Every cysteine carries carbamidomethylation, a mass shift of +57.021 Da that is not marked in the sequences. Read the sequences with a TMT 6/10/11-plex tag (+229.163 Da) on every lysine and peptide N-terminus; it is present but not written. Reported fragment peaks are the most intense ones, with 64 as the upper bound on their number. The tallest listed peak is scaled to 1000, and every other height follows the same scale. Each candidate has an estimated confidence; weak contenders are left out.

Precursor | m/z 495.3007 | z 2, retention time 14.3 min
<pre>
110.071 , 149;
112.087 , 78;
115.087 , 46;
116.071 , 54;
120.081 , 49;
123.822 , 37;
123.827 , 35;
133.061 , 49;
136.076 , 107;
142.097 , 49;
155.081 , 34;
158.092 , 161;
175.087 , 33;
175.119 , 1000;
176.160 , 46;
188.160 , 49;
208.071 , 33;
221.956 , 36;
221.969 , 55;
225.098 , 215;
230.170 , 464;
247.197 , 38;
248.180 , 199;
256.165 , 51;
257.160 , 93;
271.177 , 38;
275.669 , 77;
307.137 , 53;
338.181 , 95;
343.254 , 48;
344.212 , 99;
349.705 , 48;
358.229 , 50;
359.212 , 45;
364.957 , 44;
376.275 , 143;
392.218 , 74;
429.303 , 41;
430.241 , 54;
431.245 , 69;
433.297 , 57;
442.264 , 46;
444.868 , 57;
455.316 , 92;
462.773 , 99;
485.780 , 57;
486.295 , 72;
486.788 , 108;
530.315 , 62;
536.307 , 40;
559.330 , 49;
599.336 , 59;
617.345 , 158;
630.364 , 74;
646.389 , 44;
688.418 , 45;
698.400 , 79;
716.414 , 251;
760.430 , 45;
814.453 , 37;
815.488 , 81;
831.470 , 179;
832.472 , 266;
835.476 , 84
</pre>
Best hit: NSVSVVR
Confidence: 98%
Modifications: only the fixed ones | Mass error: +0.0 ppm | Bonds covered: 6 of 6 | Protein's organism: Oceanidesulfovibrio marinus
Peak labels:
<pre>
110.071 , 149 = unassigned;
112.087 , 78 = imm. R-NH3;
115.087 , 46 = unassigned;
116.071 , 54 = unassigned;
120.081 , 49 = unassigned;
123.822 , 37 = unassigned;
123.827 , 35 = unassigned;
133.061 , 49 = unassigned;
136.076 , 107 = unassigned;
142.097 , 49 = unassigned;
155.081 , 34 = unassigned;
158.092 , 161 = y1-NH3;
175.087 , 33 = unassigned;
175.119 , 1000 = y1;
176.160 , 46 = unassigned;
188.160 , 49 = unassigned;
208.071 , 33 = unassigned;
221.956 , 36 = unassigned;
221.969 , 55 = unassigned;
225.098 , 215 = unassigned;
230.170 , 464 = cleaved tag;
247.197 , 38 = unassigned;
248.180 , 199 = unassigned;
256.165 , 51 = unassigned;
257.160 , 93 = y2-NH3;
271.177 , 38 = y5-H2O++;
275.669 , 77 = unassigned;
307.137 , 53 = unassigned;
338.181 , 95 = unassigned;
343.254 , 48 = unassigned;
344.212 , 99 = b1;
349.705 , 48 = unassigned;
358.229 , 50 = unassigned;
359.212 , 45 = unassigned;
364.957 , 44 = unassigned;
376.275 , 143 = unassigned;
392.218 , 74 = unassigned;
429.303 , 41 = unassigned;
430.241 , 54 = unassigned;
431.245 , 69 = b2;
433.297 , 57 = unassigned;
442.264 , 46 = unassigned;
444.868 , 57 = unassigned;
455.316 , 92 = unassigned;
462.773 , 99 = unassigned;
485.780 , 57 = unassigned;
486.295 , 72 = precursor-H2O++;
486.788 , 108 = precursor-NH3++;
530.315 , 62 = b3;
536.307 , 40 = unassigned;
559.330 , 49 = unassigned;
599.336 , 59 = b4-H2O;
617.345 , 158 = b4;
630.364 , 74 = unassigned;
646.389 , 44 = y6;
688.418 , 45 = a5;
698.400 , 79 = b5-H2O;
716.414 , 251 = b5;
760.430 , 45 = unassigned;
814.453 , 37 = unassigned;
815.488 , 81 = b6;
831.470 , 179 = unassigned;
832.472 , 266 = unassigned;
835.476 , 84 = unassigned
</pre>

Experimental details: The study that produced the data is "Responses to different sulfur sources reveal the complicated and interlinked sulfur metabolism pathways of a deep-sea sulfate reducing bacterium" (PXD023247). Organism(s): Oceanidesulfovibrio marinus. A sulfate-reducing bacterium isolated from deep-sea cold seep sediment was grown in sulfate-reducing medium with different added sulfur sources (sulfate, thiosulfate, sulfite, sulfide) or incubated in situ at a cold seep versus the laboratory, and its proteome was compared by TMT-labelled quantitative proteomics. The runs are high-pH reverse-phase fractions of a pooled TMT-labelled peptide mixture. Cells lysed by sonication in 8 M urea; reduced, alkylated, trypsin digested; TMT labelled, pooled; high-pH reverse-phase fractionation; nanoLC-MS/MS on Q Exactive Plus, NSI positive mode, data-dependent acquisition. Sample conditions: run type: fraction series; strain: CS1; material: cells. Proteolytic enzyme: trypsin. The instrument was Q Exactive Plus, and the fragmentation method was HCD.